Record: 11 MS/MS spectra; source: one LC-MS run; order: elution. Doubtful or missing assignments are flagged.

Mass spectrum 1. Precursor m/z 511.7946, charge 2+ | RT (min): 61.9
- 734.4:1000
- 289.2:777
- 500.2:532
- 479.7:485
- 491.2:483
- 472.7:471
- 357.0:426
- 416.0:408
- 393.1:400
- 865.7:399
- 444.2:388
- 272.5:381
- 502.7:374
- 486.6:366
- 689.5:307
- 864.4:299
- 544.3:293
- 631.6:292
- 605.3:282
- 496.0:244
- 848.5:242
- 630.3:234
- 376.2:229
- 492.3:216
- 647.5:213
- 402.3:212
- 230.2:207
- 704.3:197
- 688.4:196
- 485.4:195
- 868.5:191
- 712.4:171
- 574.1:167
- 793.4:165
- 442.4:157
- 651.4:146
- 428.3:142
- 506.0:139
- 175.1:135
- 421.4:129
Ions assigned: 175.1: y1 +R | 289.2: y3 +GG | 630.3: y6 +VLE | 393.1: b1 +[TMT6plex]-Y | 605.3: b3 +VL | 734.4: b4 +E | 848.5: b6 +GG | 502.7: prec-H2O 2+
Likeliest peptide: [TMT6plex]-YVLEGGR
Confidence: likely
Observed mass: 1021.575 Da

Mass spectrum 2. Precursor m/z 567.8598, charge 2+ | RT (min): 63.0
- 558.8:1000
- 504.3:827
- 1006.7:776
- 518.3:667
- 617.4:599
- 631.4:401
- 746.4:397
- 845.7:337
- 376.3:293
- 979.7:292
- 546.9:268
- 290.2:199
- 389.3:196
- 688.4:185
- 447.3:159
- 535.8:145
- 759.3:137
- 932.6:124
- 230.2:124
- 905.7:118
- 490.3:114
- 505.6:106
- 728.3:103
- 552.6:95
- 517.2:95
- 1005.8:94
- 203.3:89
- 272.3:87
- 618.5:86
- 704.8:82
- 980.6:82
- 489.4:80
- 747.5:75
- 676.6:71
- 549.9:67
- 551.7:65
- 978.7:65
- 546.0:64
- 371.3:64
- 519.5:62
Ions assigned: none
Likeliest peptide: no reliable match
Observed mass: 1133.705 Da

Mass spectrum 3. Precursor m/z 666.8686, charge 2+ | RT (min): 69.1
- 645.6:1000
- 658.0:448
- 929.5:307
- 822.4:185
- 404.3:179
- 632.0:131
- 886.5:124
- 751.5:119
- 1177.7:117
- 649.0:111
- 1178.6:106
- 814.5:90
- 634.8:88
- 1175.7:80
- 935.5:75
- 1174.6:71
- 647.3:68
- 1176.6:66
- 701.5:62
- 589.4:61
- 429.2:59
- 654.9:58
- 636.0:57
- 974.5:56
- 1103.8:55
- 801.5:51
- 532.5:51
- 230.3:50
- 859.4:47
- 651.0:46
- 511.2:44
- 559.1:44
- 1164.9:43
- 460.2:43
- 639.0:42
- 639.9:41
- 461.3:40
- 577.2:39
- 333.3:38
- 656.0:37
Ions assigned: 404.3: y3 +QTR | 460.2: b2 +[TMT6plex]-TE | 701.5: b4 +QL | 814.5: b5 +L | 929.5: b6 +D | 658.0: prec-H2O 2+
Likeliest peptide: [TMT6plex]-TEQLLDQTR
Confidence: long shot
Observed mass: 1331.723 Da

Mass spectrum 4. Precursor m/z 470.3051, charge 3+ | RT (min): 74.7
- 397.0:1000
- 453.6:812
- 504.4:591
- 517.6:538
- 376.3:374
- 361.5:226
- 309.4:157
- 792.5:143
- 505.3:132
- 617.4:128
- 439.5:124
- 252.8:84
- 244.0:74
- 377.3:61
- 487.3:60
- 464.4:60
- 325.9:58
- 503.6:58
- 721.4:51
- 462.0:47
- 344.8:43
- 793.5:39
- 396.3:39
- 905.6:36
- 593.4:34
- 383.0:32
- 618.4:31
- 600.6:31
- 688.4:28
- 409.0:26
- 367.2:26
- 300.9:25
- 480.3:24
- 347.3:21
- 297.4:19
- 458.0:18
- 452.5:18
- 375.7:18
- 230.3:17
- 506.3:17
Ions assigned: none
Likeliest peptide: no confident match
Observed mass: 1407.893 Da

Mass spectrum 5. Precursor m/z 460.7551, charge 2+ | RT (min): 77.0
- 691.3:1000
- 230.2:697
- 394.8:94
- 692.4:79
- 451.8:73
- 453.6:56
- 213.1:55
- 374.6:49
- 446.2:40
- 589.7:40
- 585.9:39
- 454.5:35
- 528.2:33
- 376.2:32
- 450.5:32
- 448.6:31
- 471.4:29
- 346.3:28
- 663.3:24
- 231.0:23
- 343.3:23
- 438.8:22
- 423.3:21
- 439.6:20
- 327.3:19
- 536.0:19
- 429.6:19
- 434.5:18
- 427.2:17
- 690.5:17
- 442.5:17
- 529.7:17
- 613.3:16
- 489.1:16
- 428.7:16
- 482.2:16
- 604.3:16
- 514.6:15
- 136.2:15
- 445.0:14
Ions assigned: none
Likeliest peptide: unknown
Observed mass: 919.496 Da

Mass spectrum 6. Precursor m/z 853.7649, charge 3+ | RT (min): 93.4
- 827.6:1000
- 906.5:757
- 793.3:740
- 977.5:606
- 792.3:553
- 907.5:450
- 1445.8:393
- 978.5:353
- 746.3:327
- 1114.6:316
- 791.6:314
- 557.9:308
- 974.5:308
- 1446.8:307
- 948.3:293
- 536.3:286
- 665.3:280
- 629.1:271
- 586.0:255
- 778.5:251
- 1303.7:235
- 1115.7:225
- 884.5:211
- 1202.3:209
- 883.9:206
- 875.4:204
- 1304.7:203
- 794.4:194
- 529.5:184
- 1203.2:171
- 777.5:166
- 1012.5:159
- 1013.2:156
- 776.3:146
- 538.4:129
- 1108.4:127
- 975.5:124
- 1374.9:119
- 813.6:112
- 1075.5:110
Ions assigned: none
Likeliest peptide: no peptide assigned
Observed mass: 2558.273 Da

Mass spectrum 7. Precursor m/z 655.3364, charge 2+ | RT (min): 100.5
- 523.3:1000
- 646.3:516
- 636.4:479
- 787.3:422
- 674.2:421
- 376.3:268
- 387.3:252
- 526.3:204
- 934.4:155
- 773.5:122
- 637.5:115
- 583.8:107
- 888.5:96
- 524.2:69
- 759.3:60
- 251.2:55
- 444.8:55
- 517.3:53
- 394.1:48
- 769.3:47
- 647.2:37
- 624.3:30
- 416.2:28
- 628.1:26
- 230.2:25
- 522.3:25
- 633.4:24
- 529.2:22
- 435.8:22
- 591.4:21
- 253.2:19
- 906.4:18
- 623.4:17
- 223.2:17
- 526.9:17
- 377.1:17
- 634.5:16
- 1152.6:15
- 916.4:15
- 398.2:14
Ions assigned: 376.3: y1 +K[TMT6plex] | 523.3: y2 +F | 636.4: y3 +L | 773.5: y4 +H | 387.3: y4 2+ | 888.5: y5 +D | 444.8: y5 2+ | 526.3: y6 2+ +Y | 583.8: y7 2+ +D | 674.2: b5 | 787.3: b6 +L | 934.4: b7 +F | 435.8: y5-H2O 2+ | 517.3: y6-H2O 2+ | 769.3: b6-H2O | 916.4: b7-H2O | 394.1: a3 | 759.3: a6 | 646.3: prec-H2O 2+ | 377.1: y1 isotope | 524.2: y2 isotope | 637.5: y3 isotope
Likeliest peptide: [Acetyl]-TDYDHLFK[TMT6plex]
Confidence: near certain
Elemental formula: C58[13C]4H89N12[15N]O18; Theoretical neutral mass: 1308.6553 Da; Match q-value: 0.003; Observed mass: 1308.658 Da

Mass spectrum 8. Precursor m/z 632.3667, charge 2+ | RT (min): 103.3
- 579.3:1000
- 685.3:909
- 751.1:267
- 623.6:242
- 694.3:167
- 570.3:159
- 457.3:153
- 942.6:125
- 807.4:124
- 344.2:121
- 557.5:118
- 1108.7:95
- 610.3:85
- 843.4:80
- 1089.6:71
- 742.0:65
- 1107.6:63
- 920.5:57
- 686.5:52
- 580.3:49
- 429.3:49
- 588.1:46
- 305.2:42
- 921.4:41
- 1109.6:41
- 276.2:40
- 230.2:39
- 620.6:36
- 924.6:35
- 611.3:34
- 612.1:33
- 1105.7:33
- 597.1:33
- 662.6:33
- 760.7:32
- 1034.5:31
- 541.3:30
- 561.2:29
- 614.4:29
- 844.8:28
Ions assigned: none
Likeliest peptide: no peptide assigned
Observed mass: 1262.719 Da

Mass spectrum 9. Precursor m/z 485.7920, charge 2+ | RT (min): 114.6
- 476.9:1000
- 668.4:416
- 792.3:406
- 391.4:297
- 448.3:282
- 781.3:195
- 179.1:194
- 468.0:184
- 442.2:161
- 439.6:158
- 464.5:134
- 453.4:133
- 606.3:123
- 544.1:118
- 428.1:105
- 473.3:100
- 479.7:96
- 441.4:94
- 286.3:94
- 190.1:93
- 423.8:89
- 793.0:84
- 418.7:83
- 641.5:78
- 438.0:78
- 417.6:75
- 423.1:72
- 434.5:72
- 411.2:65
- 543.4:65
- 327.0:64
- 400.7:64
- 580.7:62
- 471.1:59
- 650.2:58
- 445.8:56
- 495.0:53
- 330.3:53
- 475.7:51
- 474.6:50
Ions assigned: none
Likeliest peptide: not identified
Observed mass: 969.569 Da

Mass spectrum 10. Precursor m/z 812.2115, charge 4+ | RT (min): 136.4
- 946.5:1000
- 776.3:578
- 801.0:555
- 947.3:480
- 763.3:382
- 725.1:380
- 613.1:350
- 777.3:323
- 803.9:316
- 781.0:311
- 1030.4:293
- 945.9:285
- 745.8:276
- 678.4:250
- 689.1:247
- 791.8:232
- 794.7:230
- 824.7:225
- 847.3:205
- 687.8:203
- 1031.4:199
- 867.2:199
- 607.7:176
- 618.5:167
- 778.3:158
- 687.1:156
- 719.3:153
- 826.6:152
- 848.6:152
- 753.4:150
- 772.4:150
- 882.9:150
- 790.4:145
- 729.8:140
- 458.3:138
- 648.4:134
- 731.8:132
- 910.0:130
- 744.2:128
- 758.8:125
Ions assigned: 648.4: y5 | 719.3: y6 +A | 776.3: y7 +G | 847.3: y8 +A | 678.4: y14 2+ | 613.1: b10 2+ | 753.4: b13 2+ +PAL | 946.5: b17 2+ | 1030.4: b19 2+ +PA | 777.3: y7 isotope
Likeliest peptide: [TMT6plex]-QALVAALATRPALSGLQPAIGGLAGAEEQSR
Confidence: very likely
Elemental formula: C138[13C]4H242N41[15N]O44; Theoretical neutral mass: 3244.8095 Da; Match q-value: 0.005; Observed mass: 3244.817 Da

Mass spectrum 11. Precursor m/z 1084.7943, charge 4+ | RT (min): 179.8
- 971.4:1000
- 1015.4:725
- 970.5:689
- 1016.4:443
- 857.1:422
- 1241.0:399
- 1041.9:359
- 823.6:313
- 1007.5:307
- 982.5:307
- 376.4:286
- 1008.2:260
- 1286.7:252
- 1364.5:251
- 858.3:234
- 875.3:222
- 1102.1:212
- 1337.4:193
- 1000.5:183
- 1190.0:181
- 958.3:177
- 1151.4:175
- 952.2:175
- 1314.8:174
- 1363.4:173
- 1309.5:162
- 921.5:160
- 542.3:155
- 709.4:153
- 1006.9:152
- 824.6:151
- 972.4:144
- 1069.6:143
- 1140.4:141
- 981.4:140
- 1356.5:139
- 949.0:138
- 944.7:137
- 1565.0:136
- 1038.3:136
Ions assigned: none
Likeliest peptide: no peptide assigned
Observed mass: 4335.148 Da

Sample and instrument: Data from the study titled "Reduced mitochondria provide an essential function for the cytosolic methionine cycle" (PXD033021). The sample is from Paratrimastix pyriformis. Recorded for this sample: material: cells; tmt channels: differential centrifugation subcellular fractions (LOPIT). Proteins were cut into peptides with trypsin. Which instrument and fragmentation? Orbitrap Fusion and CID. Fragments were measured at unit resolution, so match them within 0.5 m/z.